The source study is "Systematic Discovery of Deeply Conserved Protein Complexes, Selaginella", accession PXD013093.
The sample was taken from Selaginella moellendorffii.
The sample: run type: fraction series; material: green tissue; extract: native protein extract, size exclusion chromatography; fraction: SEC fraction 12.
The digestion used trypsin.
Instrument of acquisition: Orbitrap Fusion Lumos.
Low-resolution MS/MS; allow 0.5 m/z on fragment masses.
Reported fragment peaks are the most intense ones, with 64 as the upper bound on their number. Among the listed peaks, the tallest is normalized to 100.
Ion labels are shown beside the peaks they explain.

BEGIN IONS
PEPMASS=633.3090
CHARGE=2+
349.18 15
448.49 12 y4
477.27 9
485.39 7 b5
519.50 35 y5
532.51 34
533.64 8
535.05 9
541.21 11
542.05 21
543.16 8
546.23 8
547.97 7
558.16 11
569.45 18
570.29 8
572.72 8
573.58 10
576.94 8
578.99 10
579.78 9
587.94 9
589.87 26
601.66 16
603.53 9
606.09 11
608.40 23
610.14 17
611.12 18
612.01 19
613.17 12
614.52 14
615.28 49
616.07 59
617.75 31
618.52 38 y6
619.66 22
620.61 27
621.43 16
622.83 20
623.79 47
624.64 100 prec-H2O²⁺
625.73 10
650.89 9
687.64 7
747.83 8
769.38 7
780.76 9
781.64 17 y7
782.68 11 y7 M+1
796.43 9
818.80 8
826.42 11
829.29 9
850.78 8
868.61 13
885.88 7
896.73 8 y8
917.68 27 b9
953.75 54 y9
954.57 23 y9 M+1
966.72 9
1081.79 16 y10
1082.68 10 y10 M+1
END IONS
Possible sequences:
1) SPQGDYVAVSSR (prob. 99%)
Modifications: none; Molecular formula: C53H84N16O20; Calculated monoisotopic mass: 1264.6048 Da; Precursor error: -1.1 ppm; Bonds covered: 8 of 11; Measured neutral mass: 1264.603 Da; Stretches of unproven order: S1-P2, S10-R12